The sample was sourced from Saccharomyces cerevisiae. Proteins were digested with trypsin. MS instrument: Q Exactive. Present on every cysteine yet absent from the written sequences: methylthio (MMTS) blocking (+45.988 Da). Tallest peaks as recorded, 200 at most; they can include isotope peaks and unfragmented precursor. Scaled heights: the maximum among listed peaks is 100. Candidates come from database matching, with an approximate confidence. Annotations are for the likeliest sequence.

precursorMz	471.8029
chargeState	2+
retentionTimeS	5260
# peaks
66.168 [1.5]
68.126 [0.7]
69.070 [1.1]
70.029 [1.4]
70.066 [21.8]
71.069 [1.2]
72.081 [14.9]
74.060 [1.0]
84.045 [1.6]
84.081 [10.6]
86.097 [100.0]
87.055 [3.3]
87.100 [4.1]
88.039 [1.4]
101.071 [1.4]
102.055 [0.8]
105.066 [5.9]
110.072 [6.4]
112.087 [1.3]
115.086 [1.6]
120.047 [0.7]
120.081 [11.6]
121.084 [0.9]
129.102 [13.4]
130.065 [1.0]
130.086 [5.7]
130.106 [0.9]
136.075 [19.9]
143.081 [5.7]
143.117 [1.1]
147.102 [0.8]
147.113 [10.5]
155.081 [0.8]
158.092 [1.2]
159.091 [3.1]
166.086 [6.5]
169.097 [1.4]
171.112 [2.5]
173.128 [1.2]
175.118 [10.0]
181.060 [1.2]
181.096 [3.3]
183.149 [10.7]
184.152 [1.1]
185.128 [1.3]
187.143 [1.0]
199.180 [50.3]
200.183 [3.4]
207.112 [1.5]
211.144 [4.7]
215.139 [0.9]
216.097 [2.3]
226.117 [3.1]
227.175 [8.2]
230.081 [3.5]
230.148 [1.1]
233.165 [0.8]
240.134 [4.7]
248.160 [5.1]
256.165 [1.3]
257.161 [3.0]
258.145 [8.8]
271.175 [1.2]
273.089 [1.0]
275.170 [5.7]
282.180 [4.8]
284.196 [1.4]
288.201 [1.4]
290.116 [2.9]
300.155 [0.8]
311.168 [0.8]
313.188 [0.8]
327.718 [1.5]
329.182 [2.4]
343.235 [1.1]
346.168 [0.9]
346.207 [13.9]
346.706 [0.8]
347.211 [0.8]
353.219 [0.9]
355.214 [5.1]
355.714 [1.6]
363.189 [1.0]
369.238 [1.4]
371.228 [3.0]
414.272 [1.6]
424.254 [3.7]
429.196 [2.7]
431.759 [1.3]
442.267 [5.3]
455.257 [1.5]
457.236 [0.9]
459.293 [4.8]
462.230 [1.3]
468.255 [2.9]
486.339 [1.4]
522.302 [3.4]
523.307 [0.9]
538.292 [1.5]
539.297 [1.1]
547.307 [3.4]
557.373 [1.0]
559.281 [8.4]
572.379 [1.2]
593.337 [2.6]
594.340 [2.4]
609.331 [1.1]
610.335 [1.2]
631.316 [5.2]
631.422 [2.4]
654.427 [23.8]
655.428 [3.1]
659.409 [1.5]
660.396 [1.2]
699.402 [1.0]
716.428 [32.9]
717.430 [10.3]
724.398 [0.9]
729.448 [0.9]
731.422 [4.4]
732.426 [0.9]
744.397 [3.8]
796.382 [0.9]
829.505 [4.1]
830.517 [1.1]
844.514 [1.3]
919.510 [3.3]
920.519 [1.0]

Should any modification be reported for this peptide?
No, none to report.

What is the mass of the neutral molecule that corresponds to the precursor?
Applying (m/z − 1.00728) × 2 yields 941.591 Da.

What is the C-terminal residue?
Lysine, symbol K.

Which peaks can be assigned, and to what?
y1 +K	147.113
y2 +Q	275.170
y3 +A	346.207
y4 +L	459.293
y4(2+)	230.148
y5 +I	572.379
y6 +S	659.409
y7 +G	716.428
y8 +I	829.505
b2 +LI	227.175
b3 +G	284.196
b4 +S	371.228
y1-18	129.102
y1-17	130.086
y2-18	257.161
y2-17	258.145
y3-17	329.182
y4-17	442.267
y7-17	699.402
b4-18	353.219
a2	199.180
a4	343.235
int(IG-28)	143.117
int(IG)	171.112
int(LA)	185.128
int(LAQ)	313.188
immonium Q-17	84.045
immonium K-17	84.081
immonium L/I	86.097
immonium Q	101.071
immonium L/I 13C	87.100
y1-18 13C	130.106
a2 13C	200.183
y3 13C	347.211
y7 13C	717.430

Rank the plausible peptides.
LIGSILAQK
Match probability: 0.99

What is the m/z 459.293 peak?
m/z 459.293 is identified as y4, representing the last 4 residues (LAQK), charge 1+.

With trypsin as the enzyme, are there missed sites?
No.